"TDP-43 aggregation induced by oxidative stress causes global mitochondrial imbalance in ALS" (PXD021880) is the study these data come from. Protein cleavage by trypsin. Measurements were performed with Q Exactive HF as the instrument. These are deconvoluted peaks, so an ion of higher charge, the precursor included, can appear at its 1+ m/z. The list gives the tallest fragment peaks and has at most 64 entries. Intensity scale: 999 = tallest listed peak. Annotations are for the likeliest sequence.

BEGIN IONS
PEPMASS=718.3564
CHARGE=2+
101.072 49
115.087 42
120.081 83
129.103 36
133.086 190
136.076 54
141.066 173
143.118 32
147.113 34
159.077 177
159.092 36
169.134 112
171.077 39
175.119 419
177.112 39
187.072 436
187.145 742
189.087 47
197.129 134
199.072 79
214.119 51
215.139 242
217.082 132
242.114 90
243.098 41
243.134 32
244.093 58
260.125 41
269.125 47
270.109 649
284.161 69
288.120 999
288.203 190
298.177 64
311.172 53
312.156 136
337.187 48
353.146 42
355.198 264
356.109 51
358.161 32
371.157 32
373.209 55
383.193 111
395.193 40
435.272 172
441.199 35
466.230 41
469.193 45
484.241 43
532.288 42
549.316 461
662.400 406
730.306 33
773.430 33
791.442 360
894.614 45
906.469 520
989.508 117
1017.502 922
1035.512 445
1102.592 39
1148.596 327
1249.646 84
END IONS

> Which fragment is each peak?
[(288.120, "b3"), (1017.502, "y8-H2O"), (187.145, "internal TL-CO"), (270.109, "b3-H2O"), (906.469, "y7"), (549.316, "y4"), (1035.512, "y8"), (187.072, "b2"), (175.119, "y1"), (662.400, "y5"), (791.442, "y6"), (1148.596, "y9"), (215.139, "internal TL"), (288.203, "y2"), (159.077, "a2"), (435.272, "y3"), (197.129, "internal TL-H2O"), (217.082, "internal DT"), (383.193, "b4-H2O"), (1249.646, "y10"), (120.081, "imm. F"), (199.072, "internal DT-H2O"), (189.087, "internal DT-CO"), (532.288, "y4-NH3"), (260.125, "a3"), (773.430, "y6-H2O"), (358.161, "internal LT(+27.99)D"), (243.134, "internal LT(+27.99)")]

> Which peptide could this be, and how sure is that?
ADTLT(+27.99)DEINFLR (90%)